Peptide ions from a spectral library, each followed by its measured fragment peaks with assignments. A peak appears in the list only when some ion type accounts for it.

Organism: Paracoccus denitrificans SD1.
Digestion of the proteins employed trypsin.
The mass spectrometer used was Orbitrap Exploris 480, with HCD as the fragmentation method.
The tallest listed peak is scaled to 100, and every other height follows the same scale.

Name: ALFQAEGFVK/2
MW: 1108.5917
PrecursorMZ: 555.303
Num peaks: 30
84.045 2 Imm-E-18
84.081 5 Imm-K-17
86.097 53 Imm-L/I
101.071 7 Imm-Q
120.081 100 Imm-F
129.102 6 y(1)-18
130.086 6 y(1)-17
147.113 11 y(1)
157.134 79 a(2)
185.128 37 b(2)
205.097 2 internal GF
233.165 7 internal LF-28
246.181 9 y(2)
258.108 2 internal AEG
261.160 2 internal LF
276.134 25 internal FQ
332.196 3 b(3)
334.140 2 internal EGF
347.171 4 internal FQA
380.703 7 y(7)-18^2+
393.251 2 y(3)
405.176 4 internal AEGF
450.271 16 y(4)
454.727 5 y(8)-17^2+
463.241 5 y(8)^2+
650.350 55 y(6)
760.395 5 y(7)-18
761.382 22 y(7)-17
778.409 23 y(7)
925.476 41 y(8)
Estimated confidence: confident

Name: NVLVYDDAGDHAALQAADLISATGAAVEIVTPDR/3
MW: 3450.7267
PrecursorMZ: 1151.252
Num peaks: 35
327.203 60 b(3)
386.166 14 internal QAAD
387.199 50 y(3)
426.270 27 b(4)
488.246 100 y(4)
587.313 29 y(5)
589.337 6 b(5)
700.401 25 y(6)
791.871 6 b(15)^2+
827.395 20 b(16)^2+
829.439 43 y(7)
920.428 46 b(18)^2+
928.511 41 y(8)
976.975 6 b(19)^2+
999.548 52 y(9)
1033.515 5 b(20)^2+
1070.582 38 y(10)
1077.022 6 b(21)^2+
1127.604 93 y(11)
1186.654 14 y(24)-18^2+
1228.659 63 y(12)
1270.580 11 b(12)
1299.715 40 y(13)
1341.594 23 b(13)
1368.709 14 y(14)-18
1369.708 15 y(14)-17
1386.725 90 y(14)
1454.693 38 b(14)
1499.822 25 y(15)
1582.732 21 b(15)
1653.764 12 b(16)
1724.815 6 b(17)
1839.860 16 b(18)
1952.921 16 b(19)
2066.001 17 b(20)
Estimated confidence: confident

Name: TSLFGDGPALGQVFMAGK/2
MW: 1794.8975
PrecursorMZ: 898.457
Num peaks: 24
129.102 32 y(1)-18
143.117 11 internal LG-28
147.113 16 y(1)
169.097 10 internal PA
171.113 12 internal LG
189.087 16 b(2)
201.123 14 internal SL
204.134 40 y(2)
233.164 27 internal LF-28
261.160 13 internal LF
275.171 45 y(3)
284.161 100 b(3)-18
302.171 44 b(3)
406.211 14 y(4)
553.281 49 y(5)
652.351 11 y(6)
674.341 9 y(14)^2+
837.431 99 y(8)
950.511 33 y(9)
1118.607 66 y(11)
1175.625 95 y(12)
1290.660 14 y(13)
1347.671 66 y(14)
1494.739 34 y(15)
Estimated confidence: confident